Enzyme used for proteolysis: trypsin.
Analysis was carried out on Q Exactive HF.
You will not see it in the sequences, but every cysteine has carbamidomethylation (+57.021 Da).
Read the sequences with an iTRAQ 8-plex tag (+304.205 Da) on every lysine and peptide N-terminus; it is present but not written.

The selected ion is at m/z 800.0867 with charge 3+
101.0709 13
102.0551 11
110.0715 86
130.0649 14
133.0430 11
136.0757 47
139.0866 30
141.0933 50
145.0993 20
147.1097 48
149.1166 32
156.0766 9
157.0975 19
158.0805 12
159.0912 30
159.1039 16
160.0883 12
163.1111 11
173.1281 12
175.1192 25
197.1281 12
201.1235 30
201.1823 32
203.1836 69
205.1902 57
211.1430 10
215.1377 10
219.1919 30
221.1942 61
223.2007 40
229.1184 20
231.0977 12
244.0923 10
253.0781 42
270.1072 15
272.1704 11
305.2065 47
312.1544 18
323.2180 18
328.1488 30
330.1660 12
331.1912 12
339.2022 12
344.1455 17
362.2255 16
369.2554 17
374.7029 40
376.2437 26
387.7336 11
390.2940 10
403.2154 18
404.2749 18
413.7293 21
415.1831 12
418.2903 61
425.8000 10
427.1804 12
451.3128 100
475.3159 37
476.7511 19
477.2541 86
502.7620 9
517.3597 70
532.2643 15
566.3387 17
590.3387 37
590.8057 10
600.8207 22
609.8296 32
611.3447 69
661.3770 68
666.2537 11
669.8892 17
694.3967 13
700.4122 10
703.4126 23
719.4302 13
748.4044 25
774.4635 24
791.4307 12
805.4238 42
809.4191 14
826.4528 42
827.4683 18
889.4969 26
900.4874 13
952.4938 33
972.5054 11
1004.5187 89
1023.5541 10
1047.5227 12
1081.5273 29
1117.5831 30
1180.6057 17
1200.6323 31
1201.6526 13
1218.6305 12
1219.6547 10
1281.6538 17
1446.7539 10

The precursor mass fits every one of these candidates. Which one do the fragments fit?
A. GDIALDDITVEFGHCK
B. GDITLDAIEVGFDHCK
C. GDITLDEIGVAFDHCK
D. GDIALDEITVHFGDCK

A

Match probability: 0.99
Ion assignments: 102.0551 -> immonium E | 110.0715 -> immonium H | 133.0430 -> immonium C(cam) | 312.1544 -> internal DIT-H2O | 330.1660 -> internal DIT | 344.1455 -> internal LDD | 362.2255 -> b1 | 374.7029 -> y3^2+ | 403.2154 -> y4^2+ | 451.3128 -> y1 | 476.7511 -> y5^2+ | 477.2541 -> b2 | 532.2643 -> y6-H2O^2+ | 590.3387 -> b3 | 590.8057 -> y7^2+ | 611.3447 -> y2 | 661.3770 -> b4 | 748.4044 -> y3 | 774.4635 -> b5 | 805.4238 -> y4 | 889.4969 -> b6 | 952.4938 -> y5 | 1004.5187 -> b7 | 1081.5273 -> y6 | 1117.5831 -> b8 | 1180.6057 -> y7 | 1200.6323 -> b9-H2O | 1218.6305 -> b9 | 1281.6538 -> y8 | 1446.7539 -> b11